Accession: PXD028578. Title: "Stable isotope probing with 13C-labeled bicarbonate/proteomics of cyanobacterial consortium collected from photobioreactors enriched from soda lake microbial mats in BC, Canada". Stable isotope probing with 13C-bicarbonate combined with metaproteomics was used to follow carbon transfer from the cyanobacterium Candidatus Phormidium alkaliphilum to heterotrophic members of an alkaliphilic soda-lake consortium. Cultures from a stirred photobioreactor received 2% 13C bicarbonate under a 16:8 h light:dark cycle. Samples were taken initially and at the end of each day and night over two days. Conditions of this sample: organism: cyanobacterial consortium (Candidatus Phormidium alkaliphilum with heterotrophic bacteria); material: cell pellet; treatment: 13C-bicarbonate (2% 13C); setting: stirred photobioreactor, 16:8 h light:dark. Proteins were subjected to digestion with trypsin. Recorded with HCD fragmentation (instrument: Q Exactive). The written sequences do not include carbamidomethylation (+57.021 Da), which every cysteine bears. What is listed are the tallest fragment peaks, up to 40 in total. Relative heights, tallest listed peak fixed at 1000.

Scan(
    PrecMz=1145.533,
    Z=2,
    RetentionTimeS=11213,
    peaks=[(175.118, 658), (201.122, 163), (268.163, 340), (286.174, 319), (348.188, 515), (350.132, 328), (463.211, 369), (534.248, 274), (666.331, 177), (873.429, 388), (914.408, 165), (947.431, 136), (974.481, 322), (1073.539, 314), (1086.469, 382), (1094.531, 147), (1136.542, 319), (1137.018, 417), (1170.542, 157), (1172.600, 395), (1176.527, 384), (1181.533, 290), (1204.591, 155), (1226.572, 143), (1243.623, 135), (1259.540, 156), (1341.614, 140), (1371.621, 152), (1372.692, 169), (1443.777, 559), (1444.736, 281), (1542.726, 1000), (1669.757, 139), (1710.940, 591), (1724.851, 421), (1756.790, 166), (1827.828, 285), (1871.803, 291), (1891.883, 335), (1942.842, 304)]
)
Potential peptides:
1) GEYLSASQLDALQQMVADSNK plus a sodium ion in place of a proton (+21.982 Da), site not determined	40%
2) something else	60%
What each peak is:
348.188 → y3
350.132 → b3
463.211 → b4
534.248 → y5
914.408 → y17++
1086.469 → b10
1136.542 → precursor-H2O++
1137.018 → precursor-NH3++
1204.591 → y11
1341.614 → y12
1669.757 → y15
1756.790 → b16
1827.828 → b17
1942.842 → b18